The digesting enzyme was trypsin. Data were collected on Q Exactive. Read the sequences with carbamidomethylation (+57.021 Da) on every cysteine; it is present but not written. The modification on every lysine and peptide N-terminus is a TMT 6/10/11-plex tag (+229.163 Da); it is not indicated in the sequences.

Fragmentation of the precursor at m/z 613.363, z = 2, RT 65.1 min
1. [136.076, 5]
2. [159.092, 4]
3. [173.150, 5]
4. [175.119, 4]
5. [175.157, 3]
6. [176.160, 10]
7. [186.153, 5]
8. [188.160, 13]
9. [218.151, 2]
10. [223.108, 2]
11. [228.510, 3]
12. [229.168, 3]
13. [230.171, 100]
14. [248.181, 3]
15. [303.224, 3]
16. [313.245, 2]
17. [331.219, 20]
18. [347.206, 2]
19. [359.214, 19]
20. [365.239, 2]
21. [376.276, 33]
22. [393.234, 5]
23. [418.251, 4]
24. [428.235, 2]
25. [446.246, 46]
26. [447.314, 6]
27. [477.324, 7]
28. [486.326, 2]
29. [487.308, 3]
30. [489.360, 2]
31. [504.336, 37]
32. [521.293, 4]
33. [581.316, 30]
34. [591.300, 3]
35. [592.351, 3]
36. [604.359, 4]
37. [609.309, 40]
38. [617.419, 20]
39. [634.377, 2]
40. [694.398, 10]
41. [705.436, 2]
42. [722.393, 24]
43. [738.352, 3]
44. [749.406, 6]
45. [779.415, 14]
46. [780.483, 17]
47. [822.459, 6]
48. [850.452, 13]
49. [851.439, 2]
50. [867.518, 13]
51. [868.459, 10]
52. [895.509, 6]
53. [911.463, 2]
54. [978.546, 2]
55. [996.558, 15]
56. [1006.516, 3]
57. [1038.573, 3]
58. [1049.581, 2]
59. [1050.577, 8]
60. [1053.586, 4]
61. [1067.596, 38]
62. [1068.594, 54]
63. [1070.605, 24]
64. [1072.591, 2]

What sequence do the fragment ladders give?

Given a precursor m/z of 613.363 and a charge of 2+, the neutral mass equals 1224.711 Da.

With water plus a proton (19.018) as the starting point, the y ladder from the C-terminus reads:
y1 376.276: +357.258 = K(+229.16)
y2 447.314: +71.038 = A
y3 504.336: +57.022 = G
y4 617.419: +113.083 = L/I
y5 780.483: +163.064 = Y
y6 867.518: +87.035 = S
Delta (MH+ - last y): 358.20 = E with the terminal +229.16

The b-ion series, read from the N-terminus, with a start of 1.007 (one proton):
b1 359.214: +358.207 = E with the terminal +229.16
b2 446.246: +87.032 = S
b3 609.309: +163.063 = Y
b4 722.393: +113.084 = L/I
b5 779.415: +57.022 = G
b6 850.452: +71.037 = A
Remaining mass between the last b ion and MH+ - H2O: 357.26 = K(+229.16)

Peptide: ESYLGAK | calculated mass: 1224.712 Da. These steps cannot tell L from I.

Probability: 99%
Ions assigned: tag ion = 230.171 | b2 = 446.246 | b3 = 609.309 | y3 = 504.336 | y1 = 376.276 | a3 = 581.316 | b4 = 722.393 | y4 = 617.419 | a1 = 331.219 | b1 = 359.214 | y5 = 780.483 | b5 = 779.415 | b6 = 850.452 | y6 = 867.518 | a4 = 694.398 | y2 = 447.314 | a6 = 822.459 | imm Y = 136.076 | a2 = 418.251 | precursor-H2O++ = 604.359 | b3-H2O = 591.300 | y3-NH3 = 487.308 | b2-H2O = 428.235 | y3-H2O = 486.326